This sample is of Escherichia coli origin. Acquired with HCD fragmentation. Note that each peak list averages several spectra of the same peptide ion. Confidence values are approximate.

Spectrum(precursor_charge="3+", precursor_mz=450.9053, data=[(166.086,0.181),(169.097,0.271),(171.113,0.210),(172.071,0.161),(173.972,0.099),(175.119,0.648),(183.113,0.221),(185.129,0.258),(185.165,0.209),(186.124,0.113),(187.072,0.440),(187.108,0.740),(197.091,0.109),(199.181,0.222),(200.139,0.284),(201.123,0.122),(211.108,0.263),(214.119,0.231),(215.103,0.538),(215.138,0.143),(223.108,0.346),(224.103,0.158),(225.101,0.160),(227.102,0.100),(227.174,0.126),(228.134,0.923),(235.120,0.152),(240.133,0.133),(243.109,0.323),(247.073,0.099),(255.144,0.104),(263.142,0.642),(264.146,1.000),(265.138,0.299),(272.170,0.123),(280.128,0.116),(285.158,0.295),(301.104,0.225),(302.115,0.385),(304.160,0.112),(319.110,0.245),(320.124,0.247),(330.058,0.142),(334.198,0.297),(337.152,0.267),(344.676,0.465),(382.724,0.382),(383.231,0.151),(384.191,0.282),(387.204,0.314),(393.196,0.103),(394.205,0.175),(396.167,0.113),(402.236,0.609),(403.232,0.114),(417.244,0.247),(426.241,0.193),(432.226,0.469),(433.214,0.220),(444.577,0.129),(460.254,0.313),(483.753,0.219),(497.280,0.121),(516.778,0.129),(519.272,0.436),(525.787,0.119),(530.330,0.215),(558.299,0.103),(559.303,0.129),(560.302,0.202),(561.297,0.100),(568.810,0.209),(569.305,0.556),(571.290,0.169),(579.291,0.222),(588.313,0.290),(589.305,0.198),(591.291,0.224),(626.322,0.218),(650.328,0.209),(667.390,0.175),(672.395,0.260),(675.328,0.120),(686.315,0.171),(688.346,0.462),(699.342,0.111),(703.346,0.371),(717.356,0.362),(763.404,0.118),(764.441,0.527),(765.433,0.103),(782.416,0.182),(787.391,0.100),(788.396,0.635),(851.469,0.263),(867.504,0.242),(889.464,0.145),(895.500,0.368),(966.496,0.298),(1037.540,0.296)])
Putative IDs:
1. VDVADSPHLIER: high, 99%
Chemical formula: C58H95N17O20
Theoretical neutral mass: 1349.6939 Da
Bond coverage: 11 of 11
Residues the ladder does not order: none
Marked peaks:
mz,ion
175.119,y1
304.160,y2
417.244,y3
530.330,y4
667.390,y5
334.198,y5++
764.441,y6
382.724,y6++
851.469,y7
426.241,y7++
966.496,y8
483.753,y8++
1037.540,y9
519.272,y9++
568.810,y10++
626.322,y11++
215.103,b2
197.091,b2-H2O
187.108,a2
383.231,y6++ isotope
765.433,y6 isotope